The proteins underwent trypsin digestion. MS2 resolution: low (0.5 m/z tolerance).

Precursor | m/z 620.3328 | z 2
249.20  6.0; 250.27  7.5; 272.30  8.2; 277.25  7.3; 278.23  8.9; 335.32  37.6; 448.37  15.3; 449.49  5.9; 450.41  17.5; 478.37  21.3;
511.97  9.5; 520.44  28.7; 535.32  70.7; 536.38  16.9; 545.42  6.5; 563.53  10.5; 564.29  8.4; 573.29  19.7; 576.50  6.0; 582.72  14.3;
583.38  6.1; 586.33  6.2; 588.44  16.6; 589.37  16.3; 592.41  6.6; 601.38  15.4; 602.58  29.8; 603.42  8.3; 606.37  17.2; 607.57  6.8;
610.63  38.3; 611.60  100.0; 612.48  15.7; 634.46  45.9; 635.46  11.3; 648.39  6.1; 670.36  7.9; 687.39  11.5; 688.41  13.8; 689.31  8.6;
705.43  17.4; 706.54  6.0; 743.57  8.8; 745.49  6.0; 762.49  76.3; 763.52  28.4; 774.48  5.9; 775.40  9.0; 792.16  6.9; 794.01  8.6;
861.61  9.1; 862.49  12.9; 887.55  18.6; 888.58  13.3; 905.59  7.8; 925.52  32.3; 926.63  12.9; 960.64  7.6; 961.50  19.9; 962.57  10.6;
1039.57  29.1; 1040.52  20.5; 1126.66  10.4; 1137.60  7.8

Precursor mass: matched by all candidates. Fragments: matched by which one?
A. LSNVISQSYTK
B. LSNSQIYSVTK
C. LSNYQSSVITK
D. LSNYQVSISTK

LSNYQVSISTK, labeled D.

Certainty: near certain
Ions assigned:
611.60 → precursor-H2O^2
762.49 → y7
535.32 → y5
634.46 → y6
335.32 → y3
925.52 → y8
1039.57 → y9
520.44 → y9^2
763.52 → y7 iso1
478.37 → b4
1040.52 → y9 iso1
887.55 → b8-H2O
705.43 → b6
606.37 → b5
536.38 → y5 iso1
588.44 → b5-H2O
448.37 → y4
688.41 → b6-NH3
888.58 → b8-H2O iso1
926.63 → y8 iso1
687.39 → b6-H2O
635.46 → y6 iso1
1126.66 → y10
775.40 → b7-NH3
905.59 → b8
607.57 → b5 iso1
745.49 → y7-NH3
706.54 → b6 iso1
449.49 → y4 iso1
774.48 → b7-H2O